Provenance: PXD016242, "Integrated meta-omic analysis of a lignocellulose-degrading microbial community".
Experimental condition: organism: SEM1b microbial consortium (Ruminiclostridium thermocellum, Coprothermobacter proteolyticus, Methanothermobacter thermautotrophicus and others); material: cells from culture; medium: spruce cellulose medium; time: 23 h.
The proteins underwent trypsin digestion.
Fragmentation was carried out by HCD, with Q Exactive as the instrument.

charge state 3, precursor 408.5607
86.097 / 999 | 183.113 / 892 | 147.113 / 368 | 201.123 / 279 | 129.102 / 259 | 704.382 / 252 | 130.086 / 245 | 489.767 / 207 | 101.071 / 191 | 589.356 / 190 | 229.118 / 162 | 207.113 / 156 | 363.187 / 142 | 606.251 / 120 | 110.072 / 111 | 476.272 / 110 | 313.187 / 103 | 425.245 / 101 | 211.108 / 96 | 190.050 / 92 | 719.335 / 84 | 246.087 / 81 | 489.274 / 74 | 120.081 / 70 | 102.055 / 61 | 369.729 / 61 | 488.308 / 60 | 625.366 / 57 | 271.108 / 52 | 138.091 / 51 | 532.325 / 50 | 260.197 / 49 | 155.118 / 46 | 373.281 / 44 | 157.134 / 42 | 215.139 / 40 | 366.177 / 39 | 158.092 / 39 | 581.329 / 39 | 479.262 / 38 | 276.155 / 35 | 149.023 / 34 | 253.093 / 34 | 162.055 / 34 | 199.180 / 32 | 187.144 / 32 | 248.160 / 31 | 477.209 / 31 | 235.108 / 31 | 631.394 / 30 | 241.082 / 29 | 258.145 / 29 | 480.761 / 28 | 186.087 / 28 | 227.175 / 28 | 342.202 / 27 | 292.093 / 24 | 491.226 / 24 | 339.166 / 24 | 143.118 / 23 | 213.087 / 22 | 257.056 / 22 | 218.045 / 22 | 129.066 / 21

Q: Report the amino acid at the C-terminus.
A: K, lysine.

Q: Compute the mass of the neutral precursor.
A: 1222.660 Da, which is the difference m/z − 1.00728 multiplied by 3.

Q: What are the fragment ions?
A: 86.097 L/I immonium | 147.113 y1 | 201.123 a2 | 129.102 y1-H2O | 130.086 y1-NH3 | 489.767 y8-NH3^2 | 101.071 Q immonium | 229.118 b2 | 110.072 H immonium | 313.187 y5^2 | 425.245 y7-H2O^2 | 211.108 b2-H2O | 719.335 b6-NH3 | 489.274 y8-H2O^2 | 102.055 a1 | 369.729 y6^2 | 488.308 y4 | 625.366 y5 | 260.197 y2 | 373.281 y3 | 366.177 LHD internal | 479.262 LHDL internal | 253.093 HD internal | 199.180 LI-CO internal | 187.144 y3^2 | 227.175 LI internal | 342.202 DLI internal | 339.166 b3-H2O

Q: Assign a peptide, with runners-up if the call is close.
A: EVQELHDLIK (99%)

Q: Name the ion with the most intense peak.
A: m/z 86.097 corresponds to L/I immonium, i.e. the immonium ion of leucine or isoleucine.

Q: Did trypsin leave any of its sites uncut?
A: It has none.

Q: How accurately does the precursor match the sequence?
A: Error +3.7 ppm vs. calculated m/z 408.5592.

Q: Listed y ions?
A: y1, y2, y3, y4, y5 and y6.